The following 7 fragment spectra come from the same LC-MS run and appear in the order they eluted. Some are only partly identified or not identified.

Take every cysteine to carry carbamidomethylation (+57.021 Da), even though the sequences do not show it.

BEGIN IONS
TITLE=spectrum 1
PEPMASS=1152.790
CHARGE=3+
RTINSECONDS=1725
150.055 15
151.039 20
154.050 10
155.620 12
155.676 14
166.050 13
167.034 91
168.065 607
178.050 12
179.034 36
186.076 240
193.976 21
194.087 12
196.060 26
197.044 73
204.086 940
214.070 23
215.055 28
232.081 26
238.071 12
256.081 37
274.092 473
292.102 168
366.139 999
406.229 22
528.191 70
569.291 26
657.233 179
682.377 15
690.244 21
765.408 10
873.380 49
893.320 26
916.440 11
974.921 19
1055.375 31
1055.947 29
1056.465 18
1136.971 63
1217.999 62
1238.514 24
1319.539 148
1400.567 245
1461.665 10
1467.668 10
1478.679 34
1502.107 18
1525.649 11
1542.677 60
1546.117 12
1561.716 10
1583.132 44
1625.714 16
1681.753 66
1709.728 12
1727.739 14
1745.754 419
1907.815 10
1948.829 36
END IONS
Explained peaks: 366.139 [HexHexNAc oxonium], 204.086 [HexNAc oxonium], 168.065 [HexNAc-2H2O oxonium], 274.092 [NeuAc-H2O oxonium], 1745.754 [Y1], 186.076 [HexNAc-H2O oxonium], 657.233 [HexHexNAcNeuAc oxonium], 292.102 [NeuAc oxonium], 528.191 [Hex2HexNAc oxonium], 1136.971 [Y4(2+)], 1217.999 [Y5(2+)], 1542.677 [Y0], 873.380 [Y1(2+)], 1948.829 [Y2], 1055.947 [Y3(2+)], 569.291 [y5], 406.229 [y4], 974.921 [Y2(2+)], 682.377 [y6], 916.440 [y8]
Possible identities:
1) YDFN(HexNAc4Hex5NeuAc1)SSM(ox)LYSTAK [90%]
Modified residues: an N-glycan of composition HexNAc4Hex5NeuAc1 on N4 and oxidation on M7
Elemental formula: C141H218N20O77S
Explained intensity: 78%

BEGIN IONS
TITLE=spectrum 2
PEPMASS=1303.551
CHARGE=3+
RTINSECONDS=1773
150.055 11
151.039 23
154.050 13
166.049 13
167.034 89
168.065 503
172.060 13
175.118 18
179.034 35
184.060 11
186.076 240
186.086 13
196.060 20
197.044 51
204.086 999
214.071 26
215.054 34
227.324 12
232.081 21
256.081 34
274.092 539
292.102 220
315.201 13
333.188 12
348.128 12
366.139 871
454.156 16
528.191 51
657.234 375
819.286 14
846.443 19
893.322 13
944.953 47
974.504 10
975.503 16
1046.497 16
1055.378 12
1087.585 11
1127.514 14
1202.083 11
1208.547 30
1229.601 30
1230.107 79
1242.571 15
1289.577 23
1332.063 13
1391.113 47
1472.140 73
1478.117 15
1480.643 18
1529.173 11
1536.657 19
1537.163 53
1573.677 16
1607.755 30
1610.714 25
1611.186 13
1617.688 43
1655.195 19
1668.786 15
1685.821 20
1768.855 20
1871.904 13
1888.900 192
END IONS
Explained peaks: 204.086 [HexNAc oxonium], 366.139 [HexHexNAc oxonium], 168.065 [HexNAc-2H2O oxonium], 186.076 [HexNAc-H2O oxonium], 1888.900 [Y1], 528.191 [Hex2HexNAc oxonium], 944.953 [Y1(2+)], 1208.547 [Y4(2+)], 1289.577 [Y5(2+)], 1685.821 [Y0], 846.443 [y8], 175.118 [y1], 1046.497 [Y2(2+)], 1127.514 [Y3(2+)], 186.086 [internal-QG], 333.188 [y3], 1087.585 [y10], 974.504 [y9]
Possible identities:
1) FNSSYLQGTNQITGR with an N-glycan of about 2223 Da, composition not settled [90%]

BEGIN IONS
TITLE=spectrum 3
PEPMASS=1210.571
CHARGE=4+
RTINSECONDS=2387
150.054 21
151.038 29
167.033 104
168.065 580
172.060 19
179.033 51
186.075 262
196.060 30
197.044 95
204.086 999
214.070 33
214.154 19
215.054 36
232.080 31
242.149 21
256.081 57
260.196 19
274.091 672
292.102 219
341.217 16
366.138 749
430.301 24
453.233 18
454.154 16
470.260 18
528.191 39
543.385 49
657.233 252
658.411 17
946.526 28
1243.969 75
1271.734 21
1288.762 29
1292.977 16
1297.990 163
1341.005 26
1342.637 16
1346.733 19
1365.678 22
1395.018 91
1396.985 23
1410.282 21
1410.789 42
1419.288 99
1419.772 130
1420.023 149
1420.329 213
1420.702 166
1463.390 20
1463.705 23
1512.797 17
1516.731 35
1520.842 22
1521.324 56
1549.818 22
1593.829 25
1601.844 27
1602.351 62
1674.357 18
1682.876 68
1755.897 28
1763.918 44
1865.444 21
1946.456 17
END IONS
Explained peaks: 204.086 [HexNAc oxonium], 366.138 [HexHexNAc oxonium], 274.091 [NeuAc-H2O oxonium], 168.065 [HexNAc-2H2O oxonium], 186.075 [HexNAc-H2O oxonium], 657.233 [HexHexNAcNeuAc oxonium], 292.102 [NeuAc oxonium], 1419.288 [Y1(2+)], 1682.876 [Y4(2+)], 1602.351 [Y3(2+) iso1], 543.385 [y5], 528.191 [Hex2HexNAc oxonium], 1288.762 [b11], 946.526 [Y1(3+)], 1601.844 [Y3(2+)], 430.301 [y4], 242.149 [b2], 1271.734 [b11-NH3], 214.154 [a2], 1346.733 [y12], 260.196 [y2], 453.233 [b4-NH3], 470.260 [b4], 658.411 [y6], 341.217 [b3]
Possible identities:
1) QLVEIEKVVLHPN(HexNAc4Hex5NeuAc2)YSQVDIGLIK [90%]
Modified residues: an N-glycan of composition HexNAc4Hex5NeuAc2 on N13
Elemental formula: C205H336N36O96
Explained intensity: 68%

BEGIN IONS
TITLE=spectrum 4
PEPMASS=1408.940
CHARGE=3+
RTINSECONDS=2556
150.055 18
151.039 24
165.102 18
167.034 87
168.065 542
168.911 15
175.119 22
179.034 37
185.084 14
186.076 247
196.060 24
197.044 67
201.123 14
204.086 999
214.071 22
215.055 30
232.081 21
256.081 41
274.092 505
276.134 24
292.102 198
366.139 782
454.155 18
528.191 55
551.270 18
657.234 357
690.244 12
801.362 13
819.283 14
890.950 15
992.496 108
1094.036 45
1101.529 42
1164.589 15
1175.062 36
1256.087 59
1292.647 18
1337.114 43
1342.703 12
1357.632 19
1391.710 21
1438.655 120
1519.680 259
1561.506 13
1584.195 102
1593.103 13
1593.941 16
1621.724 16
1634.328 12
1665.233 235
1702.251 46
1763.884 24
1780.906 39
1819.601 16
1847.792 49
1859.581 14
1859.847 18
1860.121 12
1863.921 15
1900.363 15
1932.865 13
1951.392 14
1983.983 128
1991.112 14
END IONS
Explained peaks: 204.086 [HexNAc oxonium], 366.139 [HexHexNAc oxonium], 168.065 [HexNAc-2H2O oxonium], 186.076 [HexNAc-H2O oxonium], 1983.983 [Y1], 992.496 [Y1(2+)], 1256.087 [Y4(2+)], 528.191 [Hex2HexNAc oxonium], 1094.036 [Y2(2+)], 1337.114 [Y5(2+)], 1780.906 [Y0], 1175.062 [Y3(2+)], 1391.710 [b12], 1292.647 [b11], 890.950 [Y0(2+)], 1164.589 [b10], 201.123 [a2], 801.362 [b7]
Possible identities:
1) DLQSLEDILHQVENK, glycosylated (about 2442 Da of glycan, composition uncertain), taking the precursor as the M+2 isotope peak [90%]

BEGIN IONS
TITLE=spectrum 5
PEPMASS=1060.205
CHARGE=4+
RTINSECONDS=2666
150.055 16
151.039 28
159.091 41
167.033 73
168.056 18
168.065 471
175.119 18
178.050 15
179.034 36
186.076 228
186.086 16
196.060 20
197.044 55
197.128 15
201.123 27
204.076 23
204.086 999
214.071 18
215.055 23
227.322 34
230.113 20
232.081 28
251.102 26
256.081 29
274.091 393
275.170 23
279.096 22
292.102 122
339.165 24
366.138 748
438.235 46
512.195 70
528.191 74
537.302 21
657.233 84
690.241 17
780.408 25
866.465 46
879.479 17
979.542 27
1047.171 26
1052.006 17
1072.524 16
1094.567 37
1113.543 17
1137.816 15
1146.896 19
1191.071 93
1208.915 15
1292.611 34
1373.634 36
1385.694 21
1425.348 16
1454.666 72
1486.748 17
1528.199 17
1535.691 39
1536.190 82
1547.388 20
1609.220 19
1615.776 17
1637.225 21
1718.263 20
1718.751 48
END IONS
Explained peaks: 204.086 [HexNAc oxonium], 366.138 [HexHexNAc oxonium], 168.065 [HexNAc-2H2O oxonium], 274.091 [NeuAc-H2O oxonium], 186.076 [HexNAc-H2O oxonium], 292.102 [NeuAc oxonium], 1191.071 [Y1(2+)], 657.233 [HexHexNAcNeuAc oxonium], 1536.190 [Y5(2+) iso1], 528.191 [Hex2HexNAc oxonium], 1454.666 [Y4(2+)], 512.195 [HexHexNAcFuc oxonium], 866.465 [y8], 438.235 [y4], 1535.691 [Y5(2+)], 1094.567 [y10], 1373.634 [Y3(2+)], 1292.611 [Y2(2+)], 979.542 [y9], 201.123 [b2], 275.170 [y3], 1385.694 [y12], 537.302 [y5], 1615.776 [y14], 1486.748 [y13]
Possible identities:
1) SLTFN(HexNAc4Hex5Fuc1NeuAc1)ETYQDISELVYGAK [90%]
Modified residues: an N-glycan of composition HexNAc4Hex5Fuc1NeuAc1 on N5
Elemental formula: C177H277N27O91
Explained intensity: 80%

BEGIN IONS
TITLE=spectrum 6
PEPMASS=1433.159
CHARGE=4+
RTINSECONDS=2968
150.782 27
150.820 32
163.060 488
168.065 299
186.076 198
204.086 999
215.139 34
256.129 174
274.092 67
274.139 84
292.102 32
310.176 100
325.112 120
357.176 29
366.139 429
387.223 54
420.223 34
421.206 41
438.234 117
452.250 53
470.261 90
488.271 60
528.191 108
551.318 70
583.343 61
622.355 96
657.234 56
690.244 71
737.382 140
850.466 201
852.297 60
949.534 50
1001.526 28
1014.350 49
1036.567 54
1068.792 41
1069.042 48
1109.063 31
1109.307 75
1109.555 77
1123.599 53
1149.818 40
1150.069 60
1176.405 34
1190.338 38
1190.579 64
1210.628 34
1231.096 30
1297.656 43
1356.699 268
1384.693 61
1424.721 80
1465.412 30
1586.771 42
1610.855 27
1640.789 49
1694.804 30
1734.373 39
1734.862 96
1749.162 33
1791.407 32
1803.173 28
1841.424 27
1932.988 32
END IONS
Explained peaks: 204.086 [HexNAc oxonium], 366.139 [HexHexNAc oxonium], 168.065 [HexNAc-2H2O oxonium], 1356.699 [Y1(3+)], 850.466 [y7], 186.076 [HexNAc-H2O oxonium], 256.129 [b3-H2O], 737.382 [y6], 438.234 [y3], 528.191 [Hex2HexNAc oxonium], 310.176 [y2], 622.355 [y5], 470.261 [b5-H2O], 274.139 [b3], 1109.555 [Y3(4+) iso2], 1109.307 [Y3(4+) iso1], 551.318 [y4], 1384.693 [y13], 583.343 [b6-H2O], 488.271 [b5], 1036.567 [y9], 387.223 [b4], 1123.599 [y10], 949.534 [y8], 1297.656 [y12], 421.206 [y3-NH3], 215.139 [internal-IT], 420.223 [y3-H2O], 1210.628 [y11], 1932.988 [Y0(2+)], 1109.063 [Y3(4+)], 1001.526 [b10], 1610.855 [y15]
Possible identities:
1) SSVITLNTNAELFNQSDIVAHLLSSSSSVIDALQYK, glycosylated (about 1865 Da of glycan, composition uncertain) [90%]

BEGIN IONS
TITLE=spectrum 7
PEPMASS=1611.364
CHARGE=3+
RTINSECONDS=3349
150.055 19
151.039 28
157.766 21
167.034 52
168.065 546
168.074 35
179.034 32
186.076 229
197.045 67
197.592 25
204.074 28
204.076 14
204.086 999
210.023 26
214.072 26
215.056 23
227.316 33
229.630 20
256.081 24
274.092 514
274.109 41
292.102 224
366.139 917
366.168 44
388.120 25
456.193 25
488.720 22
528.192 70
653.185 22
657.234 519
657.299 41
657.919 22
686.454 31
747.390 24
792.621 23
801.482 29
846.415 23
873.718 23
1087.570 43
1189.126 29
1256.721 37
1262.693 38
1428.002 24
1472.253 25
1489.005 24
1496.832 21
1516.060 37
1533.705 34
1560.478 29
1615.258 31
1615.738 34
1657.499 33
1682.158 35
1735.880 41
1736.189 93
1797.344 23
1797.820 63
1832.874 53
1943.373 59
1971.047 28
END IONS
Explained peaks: no ion series assigned
Possible identities: none found

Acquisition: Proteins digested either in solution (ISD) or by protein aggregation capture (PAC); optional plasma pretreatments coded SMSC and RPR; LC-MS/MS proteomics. Conditions of this sample: material: plasma. Digestion protease: trypsin. Fragmentation = HCD.